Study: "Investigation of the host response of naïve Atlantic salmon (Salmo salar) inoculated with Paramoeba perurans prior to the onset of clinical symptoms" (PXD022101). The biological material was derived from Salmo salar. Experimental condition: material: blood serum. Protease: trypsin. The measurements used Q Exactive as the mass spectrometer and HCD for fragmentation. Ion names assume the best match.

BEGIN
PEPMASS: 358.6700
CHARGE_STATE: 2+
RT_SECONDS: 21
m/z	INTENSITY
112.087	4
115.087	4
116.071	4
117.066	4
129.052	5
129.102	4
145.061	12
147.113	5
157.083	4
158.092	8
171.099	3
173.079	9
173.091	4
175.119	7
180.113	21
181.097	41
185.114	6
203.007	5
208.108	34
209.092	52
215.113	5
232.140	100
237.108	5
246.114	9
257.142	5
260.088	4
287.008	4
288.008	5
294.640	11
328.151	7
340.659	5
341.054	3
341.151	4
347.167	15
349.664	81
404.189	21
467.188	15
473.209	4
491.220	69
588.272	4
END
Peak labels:
  112.087 imm. R-NH3
  117.066 SG-CO internal
  145.061 SG internal
  158.092 y1-NH3
  175.119 y1
  208.108 b2-H2O
  209.092 b2-NH3
  215.113 y2-NH3
  232.140 y2
  237.108 y5-H2O^2+
  246.114 y5^2+
  260.088 SGD internal
  294.640 y6^2+
  347.167 y3
  349.664 parent-H2O^2+
  404.189 y4
  467.188 b5-H2O
  473.209 y5-H2O
  491.220 y5
  588.272 y6
Putative peptide: QPSGDGR [0.99]
PTMs: none; Elemental formula: C27H45N11O12; Calculated monoisotopic mass: 715.3249 Da; Precursor error: +0.7 ppm; Share of listed intensity explained: 76%; Backbone bonds with an ion: 6 of 6; Protein: Lectin (LOC106597314, A0A1S3QVR5); Residues: 140-146; Species: Salmo salar; Precursor neutral mass: 715.325 Da